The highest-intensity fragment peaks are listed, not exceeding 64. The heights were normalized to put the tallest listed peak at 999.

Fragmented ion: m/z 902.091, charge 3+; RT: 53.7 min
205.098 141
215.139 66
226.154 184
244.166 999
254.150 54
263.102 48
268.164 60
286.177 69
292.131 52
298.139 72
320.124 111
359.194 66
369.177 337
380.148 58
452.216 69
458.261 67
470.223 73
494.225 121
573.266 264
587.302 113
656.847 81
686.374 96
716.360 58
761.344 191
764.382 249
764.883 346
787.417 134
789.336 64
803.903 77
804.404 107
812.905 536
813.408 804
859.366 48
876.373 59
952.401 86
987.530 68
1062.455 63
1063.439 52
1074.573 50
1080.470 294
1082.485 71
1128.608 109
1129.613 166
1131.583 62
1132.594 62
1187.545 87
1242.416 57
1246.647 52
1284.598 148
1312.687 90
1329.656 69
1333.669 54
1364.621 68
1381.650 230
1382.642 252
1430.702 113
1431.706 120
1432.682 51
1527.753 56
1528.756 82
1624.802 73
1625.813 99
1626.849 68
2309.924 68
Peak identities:
  244.166 y(2)+
  359.194 y(3)+
  458.261 y(4)+
  587.302 y(5)+
  686.374 y(6)+
  787.417 y(7)+
  987.530 y(9)+
  1074.573 y(10)+
  1131.583 y(11)+
  1430.702 y(14)+
  1527.753 y(15)+
  764.382 y(15)++
  1624.802 y(16)+
  812.905 y(16)++
  205.098 b(2)+
  320.124 b(3)+
  573.266 b(6)+
  789.336 b(8)+
  952.401 b(9)+
  1080.470 b(10)+
  226.154 y(2)-H2O+
  803.903 y(16)-H2O++
  804.404 y(16)-NH3++
  1062.455 b(10)-H2O+
  1063.439 b(10)-NH3+
  292.131 a(3)+
  761.344 a(8)+
  215.139 internal-LT
  254.150 internal-PGV
  263.102 internal-FD
  369.177 internal-DPGV
  380.148 internal-DTY
  470.223 internal-PGVDT
  494.225 internal-PPPSD
  764.883 y(15)++ isotope
  813.408 y(16)++ isotope
  1132.594 y(11)+ isotope
  1431.706 y(14)+ isotope
  1528.756 y(15)+ isotope
  1625.813 y(16)+ isotope
Peptide matches:
1) GFDPGVDTYQPPPSDGSSLTVEVDPK, 0.99
PTMs: none
Monoisotopic mass: 2703.2552 Da
Cleavages seen: 17 of 25
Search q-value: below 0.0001
Species: Diaphorina citri
Neutral mass: 2703.251 Da

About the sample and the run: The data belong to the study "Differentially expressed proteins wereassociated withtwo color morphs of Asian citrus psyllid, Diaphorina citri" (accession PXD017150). The analysed material came from Diaphorina citri. The digestion used trypsin. The experiment used Q Exactive as its mass spectrometer.